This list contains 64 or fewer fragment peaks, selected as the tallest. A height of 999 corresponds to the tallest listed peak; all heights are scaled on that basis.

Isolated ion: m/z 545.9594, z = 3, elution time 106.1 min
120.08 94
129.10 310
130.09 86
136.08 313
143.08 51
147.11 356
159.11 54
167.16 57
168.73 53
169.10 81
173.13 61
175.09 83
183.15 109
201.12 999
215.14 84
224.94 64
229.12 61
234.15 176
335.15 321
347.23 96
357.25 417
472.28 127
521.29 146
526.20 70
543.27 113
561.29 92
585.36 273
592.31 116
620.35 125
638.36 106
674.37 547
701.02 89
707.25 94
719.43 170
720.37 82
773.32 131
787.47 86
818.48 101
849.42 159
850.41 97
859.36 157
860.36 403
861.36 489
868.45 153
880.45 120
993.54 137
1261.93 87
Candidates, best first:
- KTETTLIEQNMLSK: 0.99
Modified residues: none
Precursor error: +0.9 ppm
Explained intensity: 27%
Bonds covered: 8 of 13
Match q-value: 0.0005
Protein match: UPF0174 protein HP_1588 (HP_1588, O26107)
Organism: Helicobacter pylori
Precursor neutral mass: 1634.856 Da
Fragment annotation: b6 at 674.37, y1 at 147.11, y1-H2O at 129.10, y2 at 234.15, y7 at 849.42, y5 at 592.31, b5-H2O at 543.27, y3 at 347.23, b5 at 561.29, y1-NH3 at 130.09, b7 at 787.47, y6 at 720.37

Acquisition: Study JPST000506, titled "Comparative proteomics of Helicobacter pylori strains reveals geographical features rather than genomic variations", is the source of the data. Sample details: organism: Helicobacter pylori. The digest was prepared with trypsin.